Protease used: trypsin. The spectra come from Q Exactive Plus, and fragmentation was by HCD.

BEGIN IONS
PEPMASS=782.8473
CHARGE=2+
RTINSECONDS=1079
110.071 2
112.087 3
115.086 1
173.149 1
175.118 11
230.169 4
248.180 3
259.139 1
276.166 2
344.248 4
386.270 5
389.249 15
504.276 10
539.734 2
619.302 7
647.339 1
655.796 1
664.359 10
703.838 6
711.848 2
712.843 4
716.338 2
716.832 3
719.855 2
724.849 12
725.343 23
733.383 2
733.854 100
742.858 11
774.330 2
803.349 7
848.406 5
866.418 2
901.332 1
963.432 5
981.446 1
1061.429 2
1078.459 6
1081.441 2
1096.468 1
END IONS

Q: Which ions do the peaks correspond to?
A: 733.85 is p-H3PO4++, 389.25 is y(3), 175.12 is y(1), 664.36 is b(3), 504.28 is y(4), 803.35 is y(7)-H3PO4, 619.30 is y(5), 1078.46 is b(7)-H3PO4, 963.43 is b(6)-H3PO4, 848.41 is b(5)-H3PO4, 386.27 is b(1), 230.17 is whole tag, 112.09 is imm R-NH3, 1081.44 is y(9)-H3PO4, 539.73 is b(7)-H3PO4++, 733.38 is b(4)-H3PO4, 774.33 is p-NH3++, 276.17 is y(2), 259.14 is y(2)-NH3, 647.34 is b(3)-NH3, 901.33 is y(7)

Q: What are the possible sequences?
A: [+229.1629]-RYDS[+79.9663]DDDLTR
Reliability: 0.99

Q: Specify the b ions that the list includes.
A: b1 and b3.